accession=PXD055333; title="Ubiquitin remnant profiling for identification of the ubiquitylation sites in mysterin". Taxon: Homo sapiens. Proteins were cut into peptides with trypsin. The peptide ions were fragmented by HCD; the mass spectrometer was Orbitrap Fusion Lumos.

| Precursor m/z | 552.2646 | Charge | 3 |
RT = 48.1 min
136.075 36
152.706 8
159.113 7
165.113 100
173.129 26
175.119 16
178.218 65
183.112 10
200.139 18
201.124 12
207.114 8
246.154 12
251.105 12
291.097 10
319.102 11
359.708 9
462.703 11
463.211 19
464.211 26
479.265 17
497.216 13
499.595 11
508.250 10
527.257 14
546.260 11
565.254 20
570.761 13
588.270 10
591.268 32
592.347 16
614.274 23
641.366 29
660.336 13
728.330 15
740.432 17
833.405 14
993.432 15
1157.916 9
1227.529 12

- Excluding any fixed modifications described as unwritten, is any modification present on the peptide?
  Yes, this peptide has carbamidomethylation on C7, a diglycine remnant of ubiquitin on K8 and carbamidomethylation on C10.

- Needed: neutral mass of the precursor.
  1653.772 Da, which is the difference m/z − 1.00728 multiplied by 3.

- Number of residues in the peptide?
  The peptide is 12 residues long.

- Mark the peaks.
  175.119 = y1, 463.211 = y3, 591.268 = y4, 833.405 = y5, 993.432 = y6, 497.216 = y6++, 570.761 = y7++, 1227.529 = y8, 614.274 = y8++, 588.270 = b9-NH3++, 200.139 = a2, 546.260 = prec-H2O+++

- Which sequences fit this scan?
  QVSISFC[Carbamidomethyl]K[GG]QC[Carbamidomethyl]QR
Estimated probability: 99%